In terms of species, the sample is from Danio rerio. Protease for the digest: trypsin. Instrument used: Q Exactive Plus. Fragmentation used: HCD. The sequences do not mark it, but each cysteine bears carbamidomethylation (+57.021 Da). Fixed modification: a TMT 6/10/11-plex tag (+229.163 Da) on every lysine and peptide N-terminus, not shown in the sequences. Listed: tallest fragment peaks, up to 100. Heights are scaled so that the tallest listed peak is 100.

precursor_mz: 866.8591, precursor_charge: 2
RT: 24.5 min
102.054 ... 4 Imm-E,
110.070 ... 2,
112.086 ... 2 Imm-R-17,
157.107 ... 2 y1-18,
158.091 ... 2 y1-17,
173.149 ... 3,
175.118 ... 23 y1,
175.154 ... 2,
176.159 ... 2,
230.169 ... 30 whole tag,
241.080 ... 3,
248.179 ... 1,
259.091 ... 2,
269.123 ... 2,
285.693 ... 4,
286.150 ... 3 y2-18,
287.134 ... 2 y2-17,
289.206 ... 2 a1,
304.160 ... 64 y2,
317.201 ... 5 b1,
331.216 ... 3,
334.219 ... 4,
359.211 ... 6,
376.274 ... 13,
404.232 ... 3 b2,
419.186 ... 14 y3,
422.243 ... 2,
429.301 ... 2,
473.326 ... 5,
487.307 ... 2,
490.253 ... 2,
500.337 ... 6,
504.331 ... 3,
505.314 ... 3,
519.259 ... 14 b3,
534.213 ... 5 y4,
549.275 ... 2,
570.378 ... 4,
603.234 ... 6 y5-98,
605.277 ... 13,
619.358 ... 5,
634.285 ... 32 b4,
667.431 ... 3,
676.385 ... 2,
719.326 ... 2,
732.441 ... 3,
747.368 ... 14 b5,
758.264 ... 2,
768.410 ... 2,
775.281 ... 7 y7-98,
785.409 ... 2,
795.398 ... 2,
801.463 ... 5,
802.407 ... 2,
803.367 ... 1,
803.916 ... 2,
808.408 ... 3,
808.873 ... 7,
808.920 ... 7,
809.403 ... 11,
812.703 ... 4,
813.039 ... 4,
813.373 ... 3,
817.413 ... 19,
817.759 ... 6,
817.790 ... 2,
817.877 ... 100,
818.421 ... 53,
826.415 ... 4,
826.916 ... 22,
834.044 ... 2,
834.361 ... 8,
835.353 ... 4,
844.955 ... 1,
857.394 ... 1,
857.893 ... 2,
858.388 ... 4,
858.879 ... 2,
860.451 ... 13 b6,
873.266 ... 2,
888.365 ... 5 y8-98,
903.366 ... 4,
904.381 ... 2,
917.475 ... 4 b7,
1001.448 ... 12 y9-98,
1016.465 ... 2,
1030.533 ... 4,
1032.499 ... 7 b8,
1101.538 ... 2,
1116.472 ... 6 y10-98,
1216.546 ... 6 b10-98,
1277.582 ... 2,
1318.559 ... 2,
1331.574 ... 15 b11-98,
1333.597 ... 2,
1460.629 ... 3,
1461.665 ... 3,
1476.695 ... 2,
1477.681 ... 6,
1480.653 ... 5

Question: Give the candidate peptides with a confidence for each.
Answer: SSDDIIGDS[+79.9663]DDER
Certainty: 99%
Alternatives: none in contention

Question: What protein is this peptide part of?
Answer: TERF1 (TRF1)-interacting nuclear factor 2 (tinf2, F1R9M2), residues 530 to 542.